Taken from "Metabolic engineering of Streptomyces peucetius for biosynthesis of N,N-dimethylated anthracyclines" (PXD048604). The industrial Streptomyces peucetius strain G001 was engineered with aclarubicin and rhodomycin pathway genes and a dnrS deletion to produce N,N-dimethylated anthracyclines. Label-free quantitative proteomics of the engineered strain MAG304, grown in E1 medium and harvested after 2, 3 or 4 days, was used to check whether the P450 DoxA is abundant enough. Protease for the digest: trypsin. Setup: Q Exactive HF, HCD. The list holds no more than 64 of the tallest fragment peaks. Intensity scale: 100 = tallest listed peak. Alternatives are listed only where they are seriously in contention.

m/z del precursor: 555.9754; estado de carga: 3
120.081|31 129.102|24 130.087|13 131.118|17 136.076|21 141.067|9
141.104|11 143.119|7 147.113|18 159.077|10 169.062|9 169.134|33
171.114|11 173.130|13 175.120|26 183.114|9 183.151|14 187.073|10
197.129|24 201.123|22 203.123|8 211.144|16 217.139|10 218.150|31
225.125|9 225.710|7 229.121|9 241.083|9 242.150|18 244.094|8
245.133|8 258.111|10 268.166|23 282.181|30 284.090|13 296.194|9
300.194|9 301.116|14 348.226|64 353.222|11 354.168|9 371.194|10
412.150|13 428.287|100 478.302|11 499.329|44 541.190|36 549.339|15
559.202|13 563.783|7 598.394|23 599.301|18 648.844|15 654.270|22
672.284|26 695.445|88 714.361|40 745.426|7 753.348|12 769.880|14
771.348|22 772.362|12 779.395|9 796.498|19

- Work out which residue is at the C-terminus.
  That is lysine (K).

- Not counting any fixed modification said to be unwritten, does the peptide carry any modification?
  None.

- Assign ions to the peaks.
  y1 +K	147.113
y2 +A	218.150
y4 +PL	428.287
y5 +A	499.329
y6 +V	598.394
y7 +P	695.445
y7²⁺	348.226
y8 +T	796.498
b2 +EG	187.073
b5 +DQE	559.202
b6 +L	672.284
b7 +V	771.348
y1-H2O	129.102
y1-NH3	130.087
y2-NH3	201.123
b2-H2O	169.062
b3-H2O	284.090
b4-H2O	412.150
b5-H2O	541.190
b6-H2O	654.270
b7-H2O	753.348
a2	159.077
int. VA-CO	143.119
int. PV-CO	169.134
int. VA	171.114
int. PL-CO	183.151
int. PV	197.129
int. PL	211.144
int. DQ	244.094
int. QE	258.111
int. PVA	268.166
int. APL	282.181
int. VVT	300.194
int. GDQ	301.116
int. APLA	353.222
int. QEL	371.194
int. PVAPL	478.302
int. PVAPLA	549.339

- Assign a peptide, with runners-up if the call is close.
  EGDQELVVTPVAPLAK, probability 99%

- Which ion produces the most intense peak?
  The ion y4 accounts for m/z 428.287: the last 4 residues (PLAK), charge 1+.

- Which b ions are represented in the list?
  b2, b5, b6 and b7.

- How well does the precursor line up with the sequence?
  Taking 555.9734 as the calculated m/z, the error equals +3.5 ppm.

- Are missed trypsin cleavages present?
  No, none.